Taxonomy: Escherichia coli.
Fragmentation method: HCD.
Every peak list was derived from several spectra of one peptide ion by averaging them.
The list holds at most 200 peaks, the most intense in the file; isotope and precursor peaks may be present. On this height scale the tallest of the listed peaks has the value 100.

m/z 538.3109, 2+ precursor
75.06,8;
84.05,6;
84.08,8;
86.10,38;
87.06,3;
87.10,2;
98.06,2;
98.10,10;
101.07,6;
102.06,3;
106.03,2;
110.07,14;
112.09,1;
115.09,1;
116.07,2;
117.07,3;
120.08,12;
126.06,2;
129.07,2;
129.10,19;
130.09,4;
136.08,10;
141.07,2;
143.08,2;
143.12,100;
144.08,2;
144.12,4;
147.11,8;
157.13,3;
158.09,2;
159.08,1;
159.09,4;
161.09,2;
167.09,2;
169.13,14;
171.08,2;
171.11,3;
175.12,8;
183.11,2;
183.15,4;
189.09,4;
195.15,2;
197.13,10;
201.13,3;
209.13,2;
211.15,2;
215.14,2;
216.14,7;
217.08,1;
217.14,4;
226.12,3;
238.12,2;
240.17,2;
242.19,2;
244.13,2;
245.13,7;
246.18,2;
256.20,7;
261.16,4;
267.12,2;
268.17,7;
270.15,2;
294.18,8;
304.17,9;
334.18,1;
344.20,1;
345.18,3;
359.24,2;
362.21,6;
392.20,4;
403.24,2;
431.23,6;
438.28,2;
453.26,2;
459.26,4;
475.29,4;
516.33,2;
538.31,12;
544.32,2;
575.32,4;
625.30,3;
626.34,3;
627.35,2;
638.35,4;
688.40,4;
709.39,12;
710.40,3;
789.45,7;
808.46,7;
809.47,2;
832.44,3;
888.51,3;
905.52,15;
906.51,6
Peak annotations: imm. K-NH3 84.08, imm. L/I 86.10, imm. N 87.06, imm. L/I+i 87.10, y1-H2O 129.10, y1-NH3 130.09, imm. Y 136.08, a1 143.12, a1+i 144.12, y1 147.11, internal-PV-CO 169.13, b1 171.11, internal-PV 197.13, internal-LT 215.14, a2 240.17, y2-NH3 244.13, y2 261.16, b2 268.17, internal-VAY 334.18, y3-H2O 344.20, y3-NH3 345.18, y3 362.21, internal-PVAY 431.23, b4 438.28, y8^2 453.26, y4 475.29, prec^2 538.31, internal-PVAYL 544.32, y5 638.35, y6 709.39, y6+i 710.40, y7 808.46, y7+i 809.47, y8 905.52, y8+i 906.51
Putative peptide: (+57.02)-IPVAYLTNK
Confidence: 0.99
Molecular formula: C50H82N12O14
Backbone bonds with an ion: 8 of 8
Protein: Ribosomal protein uL3 glutamine methyltransferase (prmB, P39199)
Protein's organism: Escherichia coli
Stretches of unproven order: none